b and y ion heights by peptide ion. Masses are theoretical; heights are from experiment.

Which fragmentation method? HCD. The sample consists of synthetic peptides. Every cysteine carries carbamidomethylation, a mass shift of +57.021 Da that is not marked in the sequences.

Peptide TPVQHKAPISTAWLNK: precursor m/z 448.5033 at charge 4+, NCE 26
147.113;10 "y1"|187.624;1 "y3++"|199.108;6 "b2"|261.156;37 "y2"|280.663;12 "y4++"|298.176;7 "b3"|316.182;6 "y5++"|366.706;1 "y6++"|
374.240;59 "y3"|381.716;4 "b7++"|387.552;1 "b11+++"|426.235;2 "b4"|430.243;8 "b8++"|486.785;20 "b9++"|515.290;3 "y9++"|530.301;17 "b10++"|
560.319;100 "y4"|580.825;18 "b11++"|616.343;24 "b12++"|631.356;40 "y5"|691.389;4 "b6"|709.383;1 "b13++"|732.404;13 "y6"|762.426;4 "b7"|
819.436;7 "y7"|845.475;1 "y15++"

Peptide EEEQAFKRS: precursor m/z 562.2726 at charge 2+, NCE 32
259.092;31 "b2"|262.151;28 "y2"|304.679;4 "y5++"|368.709;11 "y6++"|388.135;10 "b3"|390.246;29 "y3"|433.230;31 "y7++"|497.751;27 "y8++"|
509.751;32 "b8++"|516.194;2 "b4"|537.314;71 "y4"|587.231;6 "b5"|608.352;100 "y5"|736.410;62 "y6"|865.453;63 "y7"|994.495;5 "y8"

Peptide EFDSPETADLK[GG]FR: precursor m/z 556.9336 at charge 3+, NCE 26
175.119;2 "y1"|277.118;2 "b2"|282.666;2 "y3++"|322.187;9 "y2"|339.208;4 "y4++"|396.722;3 "y5++"|432.240;3 "y6++"|482.764;4 "y7++"|
547.285;2 "y8++"|564.325;12 "y3"|595.812;100 "y9++"|639.328;22 "y10++"|677.409;8 "y4"|696.841;13 "y11++"|705.273;1 "b6"|792.436;13 "y5"|
863.473;8 "y6"|964.521;10 "y7"|992.384;1 "b9"|1093.564;3 "y8"

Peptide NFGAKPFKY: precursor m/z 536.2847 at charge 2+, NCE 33
182.081;29 "y1"|262.119;38 "b2"|310.176;35 "y2"|319.140;20 "b3"|390.177;11 "b4"|405.729;11 "y7++"|445.748;2 "b8++"|457.245;8 "y3"|
479.263;30 "y8++"|518.272;4 "b5"|554.297;73 "y4"|615.325;1 "b6"|682.392;16 "y5"|753.429;10 "y6"|762.393;7 "b7"|810.451;100 "y7"|
890.488;5 "b8"|957.519;10 "y8"

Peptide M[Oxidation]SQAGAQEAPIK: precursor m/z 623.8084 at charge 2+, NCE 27
147.113;13 "y1"|235.075;27 "b2"|260.197;2 "y2"|357.250;49 "y3"|363.133;47 "b3"|407.227;2 "y8++"|428.287;28 "y4"|434.170;28 "b4"|
491.192;3 "b5"|506.775;9 "y10++"|550.291;2 "y11++"|557.329;12 "y5"|562.229;6 "b6"|685.388;21 "y6"|690.288;4 "b7"|756.425;12 "y7"|
813.446;100 "y8"|819.330;5 "b8"|884.484;84 "y9"|890.367;11 "b9"|1012.542;28 "y10"|1099.574;15 "y11"

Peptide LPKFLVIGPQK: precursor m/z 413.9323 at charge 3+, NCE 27
147.113;4 "y1"|186.616;3 "y3++"|211.144;3 "b2"|215.126;5 "y4++"|271.668;11 "y5++"|275.171;3 "y2"|300.199;2 "b5++"|339.239;3 "b3"|
349.734;4 "b6++"|372.224;32 "y3"|429.246;100 "y4"|486.307;12 "b4"|515.326;7 "y9++"|542.330;80 "y5"|563.853;31 "y10++"|599.392;35 "b5"|
641.398;12 "y6"|698.460;47 "b6"|754.482;6 "y7"|811.544;1 "b7"|901.551;14 "y8"|1029.646;1 "y9"

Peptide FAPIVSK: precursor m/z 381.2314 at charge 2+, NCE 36
147.113;39 "y1"|219.113;16 "b2"|234.145;100 "y2"|272.179;21 "y5++"|333.213;87 "y3"|446.297;24 "y4"|543.350;18 "y5"|614.387;2 "y6"

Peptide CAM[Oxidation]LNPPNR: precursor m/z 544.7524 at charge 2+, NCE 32
175.119;16 "y1"|232.075;15 "b2"|289.162;2 "y2"|379.110;30 "b3"|386.215;8 "y3"|483.267;100 "y4"|492.194;6 "b4"|597.310;32 "y5"|
606.237;4 "b5"|710.394;29 "y6"|857.430;17 "y7"|928.467;3 "y8"

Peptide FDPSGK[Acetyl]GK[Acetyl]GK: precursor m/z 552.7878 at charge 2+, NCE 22
263.103;8 "b2"|421.740;100 "y8++"|431.261;2 "y4"|479.254;4 "y9++"|658.388;2 "y6"|674.314;1 "b6"|745.420;2 "y7"|842.473;14 "y8"

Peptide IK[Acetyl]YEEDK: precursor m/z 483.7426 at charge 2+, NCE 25
147.113;6 "y1"|262.140;16 "y2"|284.197;47 "b2"|391.182;5 "y3"|427.201;11 "y6++"|447.260;4 "b3"|520.225;7 "y4"|576.303;3 "b4"|
683.288;100 "y5"|705.345;3 "b5"|820.372;2 "b6"|853.394;44 "y6"